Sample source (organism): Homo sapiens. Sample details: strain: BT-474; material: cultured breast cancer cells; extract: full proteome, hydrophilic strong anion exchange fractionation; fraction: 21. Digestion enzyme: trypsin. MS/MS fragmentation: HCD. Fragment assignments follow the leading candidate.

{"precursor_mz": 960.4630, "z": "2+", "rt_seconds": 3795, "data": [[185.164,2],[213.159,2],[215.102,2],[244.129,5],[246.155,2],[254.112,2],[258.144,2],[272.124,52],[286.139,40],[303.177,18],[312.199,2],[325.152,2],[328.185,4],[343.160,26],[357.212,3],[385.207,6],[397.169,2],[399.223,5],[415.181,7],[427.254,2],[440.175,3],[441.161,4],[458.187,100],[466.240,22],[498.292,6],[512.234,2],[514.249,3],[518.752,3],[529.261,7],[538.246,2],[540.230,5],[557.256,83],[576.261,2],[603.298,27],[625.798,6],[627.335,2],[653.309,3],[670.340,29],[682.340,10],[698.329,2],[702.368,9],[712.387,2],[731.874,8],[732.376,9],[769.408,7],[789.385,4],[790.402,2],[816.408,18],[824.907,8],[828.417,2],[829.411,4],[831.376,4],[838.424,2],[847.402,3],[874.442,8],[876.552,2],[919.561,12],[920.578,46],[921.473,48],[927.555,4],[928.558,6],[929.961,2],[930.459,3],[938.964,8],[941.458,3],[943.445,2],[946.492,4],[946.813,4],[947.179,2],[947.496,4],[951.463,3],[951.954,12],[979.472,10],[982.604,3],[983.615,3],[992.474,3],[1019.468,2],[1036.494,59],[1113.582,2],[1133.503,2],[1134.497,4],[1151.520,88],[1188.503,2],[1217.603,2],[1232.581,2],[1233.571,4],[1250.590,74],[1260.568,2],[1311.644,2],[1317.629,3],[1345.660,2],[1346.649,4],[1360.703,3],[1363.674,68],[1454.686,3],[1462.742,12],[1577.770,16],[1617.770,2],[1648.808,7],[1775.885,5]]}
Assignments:
246.16 y2+ +AR
303.18 y3+ +G
466.24 y4+ +Y
603.30 y5+ +H
702.37 y6+ +V
816.41 y7+ +N
979.47 y8+ +Y
1036.49 y9+ +G
518.75 y9++
1151.52 y10+ +D
576.26 y10++
1250.59 y11+ +V
625.80 y11++
1363.67 y12+ +L
682.34 y12++
1462.74 y13+ +V
731.87 y13++
1577.77 y14+ +D
789.39 y14++
1648.81 y15+ +A
824.91 y15++
874.44 y16++ +V
272.12 b2+ +(+43.01)-EV
343.16 b3+ +A
458.19 b4+ +D
557.26 b5+ +V
670.34 b6+ +L
769.41 b7+ +V
941.46 b9+ +DG
1317.63 b12+ +YNV
1454.69 b13+ +H
1019.47 y9-NH3+
1133.50 y10-H2O+
1134.50 y10-NH3+
1232.58 y11-H2O+
1233.57 y11-NH3+
1345.66 y12-H2O+
1346.65 y12-NH3+
254.11 b2-H2O+
325.15 b3-H2O+
440.18 b4-H2O+
244.13 a2+
529.26 a5+
951.46 precursor-H2O++
951.95 precursor-NH3++
185.16 VL-CO internal
213.16 VL internal
215.10 DV internal
286.14 VAD internal
328.19 DVL internal
385.21 VADV internal
399.22 ADVL internal
427.25 DVLV internal
732.38 y13++ isotope
Assignment: (+43.01)-EVADVLVDGYNVHYGAR
Match probability: 0.99
Chemical formula: C84H126N24O28
Monoisotopic mass: 1918.9173 Da
Matched intensity: 79%
Cleavages seen: 15 of 16
Protein match: Mitochondrial disaggregase (CLPB, Q9H078)
Organism: Homo sapiens
Neutral mass: 1918.911 Da
Residues the ladder does not order: A16-R17